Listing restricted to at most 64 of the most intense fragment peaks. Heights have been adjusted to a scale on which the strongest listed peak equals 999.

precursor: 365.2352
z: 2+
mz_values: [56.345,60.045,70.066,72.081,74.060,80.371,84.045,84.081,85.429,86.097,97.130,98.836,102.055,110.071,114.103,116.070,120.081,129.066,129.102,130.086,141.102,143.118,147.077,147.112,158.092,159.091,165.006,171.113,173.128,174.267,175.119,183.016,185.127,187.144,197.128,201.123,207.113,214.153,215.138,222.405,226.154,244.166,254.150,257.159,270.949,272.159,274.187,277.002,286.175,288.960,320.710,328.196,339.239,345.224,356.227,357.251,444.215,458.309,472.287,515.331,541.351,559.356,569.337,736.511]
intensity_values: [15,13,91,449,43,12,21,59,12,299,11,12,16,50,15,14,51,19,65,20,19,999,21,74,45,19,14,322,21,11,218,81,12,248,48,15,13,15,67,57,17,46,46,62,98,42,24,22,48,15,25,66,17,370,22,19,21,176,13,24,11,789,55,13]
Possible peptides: {"AVTIAVR": "98%"}
Elemental formula: C32H60N10O9
Theoretical neutral mass: 728.4545 Da
Precursor error: +1.9 ppm
Fragment annotation: V immonium (72.081), T immonium (74.060), L/I immonium (86.097), a2 (143.118), y1-NH3 (158.092), b2 (171.113), int VT-CO (173.128), y1 (175.119), int IA (185.127), int TI-CO (187.144), int TI-H2O (197.128), int VT (201.123), int TI (215.138), a3 (244.166), b3-H2O (254.150), y2-NH3 (257.159), b3 (272.159), y2 (274.187), int TIA (286.175), y6-H2O++ (320.710), y3-NH3 (328.196), y3 (345.224), parent-H2O++ (356.227), y4 (458.309), y5-H2O (541.351), y5 (559.356)

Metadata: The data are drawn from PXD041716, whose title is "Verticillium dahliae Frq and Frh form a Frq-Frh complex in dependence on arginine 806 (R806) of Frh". The sample originates from Verticillium dahliae JR2. Sample conditions: strain: JR2; material: mycelium; medium: simulated xylem medium; time: 2 days; extract: GFP pull-down eluate. The protein sample was treated with trypsin for digestion. The instrument used was Q Exactive HF. Fragment peaks have been charge-reduced to 1+ wherever their charge could be determined.